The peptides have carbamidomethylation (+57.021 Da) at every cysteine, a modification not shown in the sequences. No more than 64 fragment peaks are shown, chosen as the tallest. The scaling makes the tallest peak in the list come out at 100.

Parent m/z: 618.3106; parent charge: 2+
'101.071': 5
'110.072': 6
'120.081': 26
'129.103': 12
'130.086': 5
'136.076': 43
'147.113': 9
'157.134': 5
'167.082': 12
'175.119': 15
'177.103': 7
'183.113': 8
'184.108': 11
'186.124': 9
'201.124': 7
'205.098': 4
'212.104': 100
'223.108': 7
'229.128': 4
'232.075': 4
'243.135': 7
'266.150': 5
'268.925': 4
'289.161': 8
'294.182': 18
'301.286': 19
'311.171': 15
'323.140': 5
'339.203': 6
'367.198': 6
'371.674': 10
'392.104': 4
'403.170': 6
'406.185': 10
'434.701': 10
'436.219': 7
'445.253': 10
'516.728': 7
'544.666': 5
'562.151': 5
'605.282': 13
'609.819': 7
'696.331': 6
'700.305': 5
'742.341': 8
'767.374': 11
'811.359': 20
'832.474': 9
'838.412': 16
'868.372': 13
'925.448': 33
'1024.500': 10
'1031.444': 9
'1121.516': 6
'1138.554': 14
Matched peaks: 147.11 [y(1) +K], 294.18 [y(2) +F], 696.33 [y(5) +CLE], 767.37 [y(6) +A], 838.41 [y(7) +A], 925.45 [y(8) +S], 1024.50 [y(9) +V], 1138.55 [y(10) +N], 212.10 [b(2) +PN], 311.17 [b(3) +V], 700.31 [b(7)], 129.10 [y(1)-H2O], 130.09 [y(1)-NH3], 1121.52 [y(10)-NH3], 184.11 [a(2)], 232.08 [int(AC)], 243.14 [int(LE)], 120.08 [immonium F]
Rank 1: PNVSAACLEFK (confidence 99%)
Formula: C54H86N14O17S | Theoretical neutral mass: 1234.6016 Da | Matched intensity: 48% | Neutral mass: 1234.607 Da

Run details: Biological source: Homo sapiens. Experimental condition: material: articular cartilage; clinical group: normal (Collins grade 0-1); treatment: no treatment; time: 21 days culture; medium: low-glucose phenol red-free DMEM. Protease: trypsin. These are HCD spectra acquired on Q Exactive HF-X.